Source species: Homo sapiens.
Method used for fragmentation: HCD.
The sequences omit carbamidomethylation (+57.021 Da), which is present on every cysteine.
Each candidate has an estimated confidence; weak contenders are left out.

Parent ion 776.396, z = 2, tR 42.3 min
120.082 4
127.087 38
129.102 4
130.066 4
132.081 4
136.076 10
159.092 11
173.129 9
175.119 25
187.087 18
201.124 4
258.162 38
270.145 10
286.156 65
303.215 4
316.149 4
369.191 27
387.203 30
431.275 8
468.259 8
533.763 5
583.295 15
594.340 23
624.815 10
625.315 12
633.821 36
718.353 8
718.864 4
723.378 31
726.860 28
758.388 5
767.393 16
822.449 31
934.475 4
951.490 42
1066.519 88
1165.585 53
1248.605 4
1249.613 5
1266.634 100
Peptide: VWTVDEVEYQKR (0.99)
Elemental formula: C70H106N18O22; Monoisotopic mass: 1550.7729 Da; Explained intensity: 88%; Source protein: Forkhead box protein P2 (FOXP2, O15409); Taxon: Homo sapiens; Order not fixed by the main ion series: none
Fragment assignments: Imm-Y 136.076 | Imm-W 159.092 | int(TV-CO) 173.129 | y1 175.119 | int(TV) 201.124 | a2 258.162 | b2 286.156 | y2 303.215 | int(TVD) 316.149 | b3-H2O 369.191 | b3 387.203 | y3 431.275 | b4-H2O 468.259 | y8^2 533.763 | y9^2 583.295 | y4 594.340 | y10-H2O^2 624.815 | y10-H2O^2 isotope 625.315 | y10^2 633.821 | y11-NH3^2 718.353 | y5 723.378 | y11^2 726.860 | p-H2O^2 767.393 | y6 822.449 | y7 951.490 | y8 1066.519 | y9 1165.585 | y10-NH3 1249.613 | y10 1266.634